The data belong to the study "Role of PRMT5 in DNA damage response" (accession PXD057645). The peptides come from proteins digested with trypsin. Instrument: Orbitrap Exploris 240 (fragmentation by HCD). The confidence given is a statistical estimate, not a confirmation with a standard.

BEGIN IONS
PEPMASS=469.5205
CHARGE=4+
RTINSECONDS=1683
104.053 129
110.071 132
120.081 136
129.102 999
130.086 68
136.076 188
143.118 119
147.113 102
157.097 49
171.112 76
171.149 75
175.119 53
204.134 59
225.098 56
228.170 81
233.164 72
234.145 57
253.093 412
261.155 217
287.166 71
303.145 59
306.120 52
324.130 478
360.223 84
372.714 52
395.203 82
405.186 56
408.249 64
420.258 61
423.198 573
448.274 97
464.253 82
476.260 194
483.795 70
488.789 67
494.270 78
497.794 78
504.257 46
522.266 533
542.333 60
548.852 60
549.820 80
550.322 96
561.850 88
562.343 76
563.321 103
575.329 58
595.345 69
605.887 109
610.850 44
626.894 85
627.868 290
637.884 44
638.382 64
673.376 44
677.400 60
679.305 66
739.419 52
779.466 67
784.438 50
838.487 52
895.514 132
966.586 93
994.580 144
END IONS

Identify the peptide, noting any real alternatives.
DHAVVVGVYRPPPKVKN
Confidence in the match: firm

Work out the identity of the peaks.
261.16 = y2 +KN; 360.22 = y3 +V; 549.82 = y9++; 627.87 = y11++ +GV; 677.40 = y12++ +V; 253.09 = b2 +DH; 324.13 = b3 +A; 423.20 = b4 +V; 522.27 = b5 +V; 306.12 = b3-H2O; 405.19 = b4-H2O; 504.26 = b5-H2O; 225.10 = a2; 395.20 = a4; 494.27 = a5; 129.10 = int. VG-CO; 143.12 = int. AV-CO; 157.10 = int. VG; 171.11 = int. AV; 228.17 = int. KV; 420.26 = int. PPPK; 476.26 = int. GVYR; 110.07 = imm H; 136.08 = imm Y; 550.32 = y9++ iso1